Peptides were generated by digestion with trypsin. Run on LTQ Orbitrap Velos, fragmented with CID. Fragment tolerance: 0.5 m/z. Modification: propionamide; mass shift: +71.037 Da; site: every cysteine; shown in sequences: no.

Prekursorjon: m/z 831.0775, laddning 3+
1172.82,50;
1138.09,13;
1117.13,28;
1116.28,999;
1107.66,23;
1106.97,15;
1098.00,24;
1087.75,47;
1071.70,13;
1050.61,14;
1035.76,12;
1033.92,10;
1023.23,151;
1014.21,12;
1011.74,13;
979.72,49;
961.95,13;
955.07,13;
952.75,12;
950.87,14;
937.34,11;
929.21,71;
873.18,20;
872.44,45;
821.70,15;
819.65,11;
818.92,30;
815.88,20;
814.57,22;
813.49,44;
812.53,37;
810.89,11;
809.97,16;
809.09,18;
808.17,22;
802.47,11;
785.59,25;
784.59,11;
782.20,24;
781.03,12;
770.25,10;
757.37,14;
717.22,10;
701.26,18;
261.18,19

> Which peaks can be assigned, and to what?
mz,ion
1116.28,y19 2+
1023.23,y17 2+
929.21,y15 2+
1172.82,y20 2+
979.72,y16 2+
1087.75,y18 2+
872.44,y14 2+
782.20,y20 3+
808.17,y13 2+

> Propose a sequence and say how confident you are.
FLGESTIEVDSIEDYFEKLEK
Probability: 99%
Also possible: none close

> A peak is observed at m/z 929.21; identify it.
The peak at m/z 929.21 is assigned to y15 2+, which represents the last 15 residues (IEVDSIEDYFEKLEK), charge 2+.

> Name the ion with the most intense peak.
You are looking at y19 2+ at m/z 1116.28, which corresponds to the last 19 residues (GESTIEVDSIEDYFEKLEK), charge 2+.